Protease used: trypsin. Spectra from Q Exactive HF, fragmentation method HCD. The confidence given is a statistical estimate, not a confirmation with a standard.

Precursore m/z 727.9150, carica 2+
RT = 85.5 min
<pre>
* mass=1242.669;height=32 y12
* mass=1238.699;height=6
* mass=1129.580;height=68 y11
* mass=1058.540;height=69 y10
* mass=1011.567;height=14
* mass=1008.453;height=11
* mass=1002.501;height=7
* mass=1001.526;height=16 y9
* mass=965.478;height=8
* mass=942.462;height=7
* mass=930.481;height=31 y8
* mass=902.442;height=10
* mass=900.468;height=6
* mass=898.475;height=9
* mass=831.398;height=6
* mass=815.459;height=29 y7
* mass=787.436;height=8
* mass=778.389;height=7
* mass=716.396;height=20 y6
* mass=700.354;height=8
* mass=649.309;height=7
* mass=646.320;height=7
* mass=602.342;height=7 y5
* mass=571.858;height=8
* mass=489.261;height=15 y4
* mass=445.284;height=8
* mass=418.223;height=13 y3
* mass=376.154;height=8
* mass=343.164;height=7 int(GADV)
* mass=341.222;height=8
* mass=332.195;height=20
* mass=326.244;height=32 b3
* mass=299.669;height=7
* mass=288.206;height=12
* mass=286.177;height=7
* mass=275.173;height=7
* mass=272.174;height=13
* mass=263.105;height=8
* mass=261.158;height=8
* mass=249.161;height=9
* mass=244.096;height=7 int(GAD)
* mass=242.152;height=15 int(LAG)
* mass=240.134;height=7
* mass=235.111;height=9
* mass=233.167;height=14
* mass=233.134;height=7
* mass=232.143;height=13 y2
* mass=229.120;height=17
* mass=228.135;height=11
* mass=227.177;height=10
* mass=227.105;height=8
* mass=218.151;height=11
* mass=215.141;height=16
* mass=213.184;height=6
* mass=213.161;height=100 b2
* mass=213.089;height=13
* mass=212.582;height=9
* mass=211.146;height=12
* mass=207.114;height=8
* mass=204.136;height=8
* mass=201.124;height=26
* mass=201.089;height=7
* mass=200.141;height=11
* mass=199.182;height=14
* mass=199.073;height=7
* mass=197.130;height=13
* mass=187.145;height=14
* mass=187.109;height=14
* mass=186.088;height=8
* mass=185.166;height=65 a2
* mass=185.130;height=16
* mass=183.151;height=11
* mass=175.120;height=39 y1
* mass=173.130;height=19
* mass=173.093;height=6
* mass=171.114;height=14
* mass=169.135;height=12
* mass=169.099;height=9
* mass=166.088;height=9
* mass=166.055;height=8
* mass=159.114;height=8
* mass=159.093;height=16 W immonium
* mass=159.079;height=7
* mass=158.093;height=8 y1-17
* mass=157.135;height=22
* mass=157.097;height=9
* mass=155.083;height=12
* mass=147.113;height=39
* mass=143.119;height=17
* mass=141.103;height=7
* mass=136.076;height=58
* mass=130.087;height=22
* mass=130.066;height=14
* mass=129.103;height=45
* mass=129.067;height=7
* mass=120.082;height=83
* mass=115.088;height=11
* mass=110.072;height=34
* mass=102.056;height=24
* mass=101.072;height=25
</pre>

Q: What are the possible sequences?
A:
- VLLAGADVNLAWGR - 99%

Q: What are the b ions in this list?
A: b2 and b3.

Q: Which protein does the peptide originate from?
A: ATP-binding cassette sub-family F member 3 (ABCF3, Q9NUQ8), residues 191 to 204.

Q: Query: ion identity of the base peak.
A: m/z 213.161 is identified as b2, representing the first 2 residues (VL), charge 1+.